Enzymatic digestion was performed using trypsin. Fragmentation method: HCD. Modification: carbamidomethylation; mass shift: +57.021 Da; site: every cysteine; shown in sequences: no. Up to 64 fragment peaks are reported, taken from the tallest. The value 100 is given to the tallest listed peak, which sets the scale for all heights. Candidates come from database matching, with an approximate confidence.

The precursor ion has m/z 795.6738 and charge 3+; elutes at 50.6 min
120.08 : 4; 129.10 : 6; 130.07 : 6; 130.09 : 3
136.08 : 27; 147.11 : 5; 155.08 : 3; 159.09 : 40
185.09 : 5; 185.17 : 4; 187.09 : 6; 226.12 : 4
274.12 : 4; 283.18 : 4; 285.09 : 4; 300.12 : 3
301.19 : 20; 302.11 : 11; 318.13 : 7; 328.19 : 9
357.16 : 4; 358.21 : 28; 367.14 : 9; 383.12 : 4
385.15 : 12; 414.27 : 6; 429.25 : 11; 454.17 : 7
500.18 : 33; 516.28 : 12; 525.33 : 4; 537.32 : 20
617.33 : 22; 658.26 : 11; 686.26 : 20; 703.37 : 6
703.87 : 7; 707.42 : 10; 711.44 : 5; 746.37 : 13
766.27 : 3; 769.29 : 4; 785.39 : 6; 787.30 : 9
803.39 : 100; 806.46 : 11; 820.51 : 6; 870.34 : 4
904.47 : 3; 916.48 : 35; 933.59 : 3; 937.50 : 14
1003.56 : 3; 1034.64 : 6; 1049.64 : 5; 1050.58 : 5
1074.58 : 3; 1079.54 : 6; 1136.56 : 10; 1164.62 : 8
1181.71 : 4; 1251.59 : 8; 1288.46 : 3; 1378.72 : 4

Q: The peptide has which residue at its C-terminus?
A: Lysine [K].

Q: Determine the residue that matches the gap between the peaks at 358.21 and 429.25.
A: The residue matching the gap of 71.04 is alanine (A), residue mass 71.04.

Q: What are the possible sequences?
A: [Gln->pyro-Glu]-QSWDWTTDMDGYLGETSAGPGK 99%

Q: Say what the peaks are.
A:
y1 +K 147.11
y3 +PG 301.19
y4 +G 358.21
y5 +A 429.25
y6 +S 516.28
y7 +T 617.33
y8 +E 746.37
y9 +G 803.39
y10 +L 916.48
y11 +Y 1079.54
y12 +G 1136.56
y13 +D 1251.59
b3 +[Gln->pyro-Glu]-QSW 385.15
b4 +D 500.18
b5 +W 686.26
b6 +T 787.30
y1-H2O 129.10
y1-NH3 130.09
y3-H2O 283.18
y9-H2O 785.39
b3-H2O 367.14
b6-H2O 769.29
b7-H2O 870.34
b11-H2O 1288.46
a3 357.16
a5 658.26
internal GP 155.08
internal AGP 226.12
internal TTD-H2O 300.12
internal WD 302.11
internal TTD 318.13
Imm-Y 136.08
Imm-W 159.09

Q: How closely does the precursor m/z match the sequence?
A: By calculation the m/z is 795.6707, which means an error of +3.9 ppm.

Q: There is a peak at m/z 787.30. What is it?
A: The annotation at m/z 787.30 is b6, which stands for the first 6 residues (QSWDWT), charge 1+.

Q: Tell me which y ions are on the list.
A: y1, y3, y4, y5, y6, y7, y8, y9, y10, y11, y12 and y13.

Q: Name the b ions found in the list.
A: b3, b4, b5 and b6.